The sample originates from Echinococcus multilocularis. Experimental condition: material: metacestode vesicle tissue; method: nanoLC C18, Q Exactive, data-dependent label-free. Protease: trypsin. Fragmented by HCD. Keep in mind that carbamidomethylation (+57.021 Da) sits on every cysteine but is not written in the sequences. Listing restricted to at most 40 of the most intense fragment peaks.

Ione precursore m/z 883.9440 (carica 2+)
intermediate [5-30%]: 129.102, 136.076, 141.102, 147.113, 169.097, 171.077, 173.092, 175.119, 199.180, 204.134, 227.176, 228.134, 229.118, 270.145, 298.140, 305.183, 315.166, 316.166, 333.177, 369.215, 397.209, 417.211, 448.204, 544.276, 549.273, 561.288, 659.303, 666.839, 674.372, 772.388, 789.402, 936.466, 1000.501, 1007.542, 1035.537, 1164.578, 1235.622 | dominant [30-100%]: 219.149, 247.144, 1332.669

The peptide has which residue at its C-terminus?
Lysine (K).

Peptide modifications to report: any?
No reportable modification.

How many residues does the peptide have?
Residues: 16.

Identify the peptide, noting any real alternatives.
- FVSTPAEVFDIIDEGK: 99%

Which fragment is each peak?
147.11 y1
204.13 y2
333.18 y3
448.20 y4
561.29 y5
674.37 y6
789.40 y7
936.47 y8
1035.54 y9
1164.58 y10
1235.62 y11
1332.67 y12
666.84 y12²⁺
247.14 b2
129.10 y1-H2O
315.17 y3-H2O
316.17 b3-H2O
417.21 b4-H2O
219.15 a2
141.10 int PA-CO
169.10 int PA
199.18 int II-CO
227.18 int II
229.12 int EV
270.15 int TPA
298.14 int PAE
397.21 int PAEV
544.28 int PAEVF
659.30 int PAEVFD

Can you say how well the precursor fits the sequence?
The expected m/z is 883.9460, making the error -2.3 ppm.

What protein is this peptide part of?
Kinesin-like protein (EmuJ_001025000, A0A068YK45), residues 171 to 186.

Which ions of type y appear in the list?
y1, y2, y3, y4, y5, y6, y7, y8, y9, y10, y11 and y12.

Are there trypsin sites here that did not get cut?
No, none.